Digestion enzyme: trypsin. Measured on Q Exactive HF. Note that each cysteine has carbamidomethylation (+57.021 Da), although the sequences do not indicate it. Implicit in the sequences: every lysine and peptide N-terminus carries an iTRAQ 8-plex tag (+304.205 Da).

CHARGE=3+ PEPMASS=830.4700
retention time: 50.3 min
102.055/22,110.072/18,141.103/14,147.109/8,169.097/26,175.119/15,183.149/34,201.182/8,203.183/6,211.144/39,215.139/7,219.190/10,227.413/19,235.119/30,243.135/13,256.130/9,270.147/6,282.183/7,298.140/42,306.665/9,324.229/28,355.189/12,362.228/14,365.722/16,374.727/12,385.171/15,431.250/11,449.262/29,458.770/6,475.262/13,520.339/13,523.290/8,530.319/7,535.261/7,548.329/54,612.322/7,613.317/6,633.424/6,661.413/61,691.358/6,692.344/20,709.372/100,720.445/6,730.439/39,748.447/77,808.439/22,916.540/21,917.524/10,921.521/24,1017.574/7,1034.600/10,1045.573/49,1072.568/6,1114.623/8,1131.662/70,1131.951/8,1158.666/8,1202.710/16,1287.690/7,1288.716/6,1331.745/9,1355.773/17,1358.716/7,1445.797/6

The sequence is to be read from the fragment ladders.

The precursor has m/z 830.4700 and charge 3+, which gives a neutral mass of 2488.388 Da.

y series, C-terminal residue first, counted from water plus a proton (19.018):
y1 175.119: +156.101 = R
y(n) 475.262: +300.143 = a stretch that the mass alone does not identify
y(n) 612.322: +137.060 = H
y(n) 709.372: +97.050 = P
y(n) 808.439: +99.067 = V
y(n) 921.521: +113.082 = L/I
y(n) 1034.600: +113.079 = L/I
y(n) 1131.662: +97.062 = P
y(n) 1202.710: +71.048 = A
y(n) 1331.745: +129.035 = E
The whole peptide (MH+) lies 1157.65 above the last y ion, matching a stretch that the mass alone does not identify

b ladder as read from the N-terminus, with a proton (1.007) as the base:
b1 362.228: +361.221 = G with the terminal +304.21
b2 449.262: +87.034 = S
b3 548.329: +99.067 = V
b4 661.413: +113.084 = L/I
b5 748.447: +87.034 = S
b7 916.540: +168.093 = tentatively A + P, order unknown
b8 1045.573: +129.033 = E
b9 1158.666: +113.093 = L/I
b10 1287.690: +129.024 = E

What the steps support is GSVLS<gap 168.093>ELEAPLLVPH<gap 300.143>R; they leave the rest open. I and L are not distinguished.

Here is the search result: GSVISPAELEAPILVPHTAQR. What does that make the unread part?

- PA: calculated 168.090, observed 168.093
- TAQ: calculated 300.143, observed 300.143
Whole peptide: calculated 2488.396 Da, measured 2488.388.

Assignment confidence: secure
Identified fragments:
709.372: y6
748.447: b5
1131.662: y10
661.413: b4
548.329: b3
1045.573: b8
298.140: int. PAE
730.439: b5-18
211.144: int. PI
183.149: int. PI-28
235.119: int. PH
449.262: b2
324.229: int. PIL
169.097: int. PA
921.521: y8
808.439: y7
102.055: immonium E
916.540: b7
692.344: y6-17
110.072: immonium H
1202.710: y11
175.119: y1
385.171: int. SPAE
141.103: int. PA-28
362.228: b1
243.135: int. EL
475.262: y4
520.339: a3
355.189: y6^2
431.250: b2-18
1034.600: y9
306.665: y5^2
1331.745: y12
256.130: int. SPA
1158.666: b9
1114.623: y10-17
530.319: b3-18
1017.574: y9-17
612.322: y5
535.261: int. PHTAQ
215.139: int. EL-28
1287.690: b10
691.358: y6-18
633.424: a4